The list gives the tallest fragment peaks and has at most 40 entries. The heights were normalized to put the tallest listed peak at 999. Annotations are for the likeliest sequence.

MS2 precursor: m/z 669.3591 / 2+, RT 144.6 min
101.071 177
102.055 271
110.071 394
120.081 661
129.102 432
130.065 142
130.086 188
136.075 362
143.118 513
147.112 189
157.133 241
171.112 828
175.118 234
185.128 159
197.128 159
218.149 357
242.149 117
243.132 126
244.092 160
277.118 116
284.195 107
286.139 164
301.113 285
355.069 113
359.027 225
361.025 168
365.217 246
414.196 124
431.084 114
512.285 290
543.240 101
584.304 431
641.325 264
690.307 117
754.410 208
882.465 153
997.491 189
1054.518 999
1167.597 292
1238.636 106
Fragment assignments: [(147.112, "y(1)"), (218.149, "y(2)"), (365.217, "y(3)"), (512.285, "y(4)"), (641.325, "y(5)"), (754.410, "y(6)"), (882.465, "y(7)"), (997.491, "y(8)"), (1054.518, "y(9)"), (1167.597, "y(10)"), (1238.636, "y(11)"), (171.112, "b(2)"), (284.195, "b(3)"), (584.304, "b(6)"), (129.102, "y(1)-H2O"), (130.086, "y(1)-NH3"), (143.118, "a(2)"), (157.133, "AI-CO internal"), (185.128, "AI internal"), (242.149, "QI internal"), (243.132, "IE internal"), (244.092, "DQ internal"), (277.118, "EF internal"), (286.139, "IGD internal"), (301.113, "GDQ internal"), (414.196, "IGDQ internal"), (101.071, "imm Q"), (102.055, "imm E"), (120.081, "imm F")]
Assignment: VAIGDQIEFFAK
Estimated confidence: 0.99
Modified residues: none; Chemical formula: C63H96N14O18; Monoisotopic mass: 1336.7027 Da; Error: +0.7 ppm; Species: Brugia malayi; Order not fixed by the main ion series: none

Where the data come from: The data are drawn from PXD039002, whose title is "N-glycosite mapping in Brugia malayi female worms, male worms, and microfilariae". This one is from Brugia malayi. Proteolytic enzyme: trypsin. Acquisition was done on Q Exactive.